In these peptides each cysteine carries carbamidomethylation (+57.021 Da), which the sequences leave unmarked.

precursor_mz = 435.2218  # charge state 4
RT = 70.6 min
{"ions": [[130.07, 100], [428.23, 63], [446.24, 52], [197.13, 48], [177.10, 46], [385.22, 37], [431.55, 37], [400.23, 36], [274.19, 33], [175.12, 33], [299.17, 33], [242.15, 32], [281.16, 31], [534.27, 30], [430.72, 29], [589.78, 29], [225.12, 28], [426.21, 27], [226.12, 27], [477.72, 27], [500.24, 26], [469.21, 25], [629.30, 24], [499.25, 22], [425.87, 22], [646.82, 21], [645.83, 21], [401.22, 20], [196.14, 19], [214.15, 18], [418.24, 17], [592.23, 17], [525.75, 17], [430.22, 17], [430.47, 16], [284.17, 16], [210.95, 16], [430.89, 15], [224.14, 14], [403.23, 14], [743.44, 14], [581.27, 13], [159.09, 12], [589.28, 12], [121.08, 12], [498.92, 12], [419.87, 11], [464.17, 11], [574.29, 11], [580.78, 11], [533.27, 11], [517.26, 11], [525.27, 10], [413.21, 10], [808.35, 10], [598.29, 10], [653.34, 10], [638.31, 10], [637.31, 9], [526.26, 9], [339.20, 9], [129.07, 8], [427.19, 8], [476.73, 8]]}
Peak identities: [(175.12, "y_1 +R"), (274.19, "y_2 +V"), (427.19, "y_3 +E[+23.9581]"), (477.72, "y_7++"), (534.27, "y_8++ +I"), (598.29, "y_9++ +Q"), (646.82, "y_10++ +P"), (242.15, "b_2 +QL"), (299.17, "b_3 +G"), (446.24, "b_4 +F"), (469.21, "y_7-NH3++"), (525.75, "y_8-NH3++"), (589.28, "y_9-H2O++"), (589.78, "y_9-NH3++"), (638.31, "y_10-NH3++"), (224.14, "b_2-H2O"), (225.12, "b_2-NH3"), (281.16, "b_3-H2O"), (428.23, "b_4-H2O"), (526.26, "b_5-NH3"), (653.34, "b_6-H2O"), (214.15, "a_2"), (418.24, "a_4"), (430.72, "p-H2O++++"), (226.12, "int PQ"), (339.20, "int PQI"), (159.09, "imm. W")]
Peptide matches: {"QLGFPQIVWQNEVR with an aluminium ion in place of three protons (+23.958 Da); the site is not settled": "90%"}
Protein: Phycobilisome rod-core linker polypeptide CpcG (cpcG, P73093); Location: 188-201; Taxon: Synechocystis sp.; Observed mass: 1736.858 Da

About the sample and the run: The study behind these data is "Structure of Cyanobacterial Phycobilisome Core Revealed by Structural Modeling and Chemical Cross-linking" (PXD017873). Organism: Synechocystis sp. PCC 6803 substr. GT-S. Phycobilisome core was cross-linked with BS3-H12/D12 (10-, 50- or 100-fold excess), quenched with Tris, desalted and acetone precipitated. It was reduced with TCEP, alkylated with iodoacetamide and digested with Lys-C and trypsin, then analysed by LC-MS/MS on a Q Exactive HF. Sample details: treatment: BS3 chemical cross-linking. Digestion: trypsin. The data come from Q Exactive HF.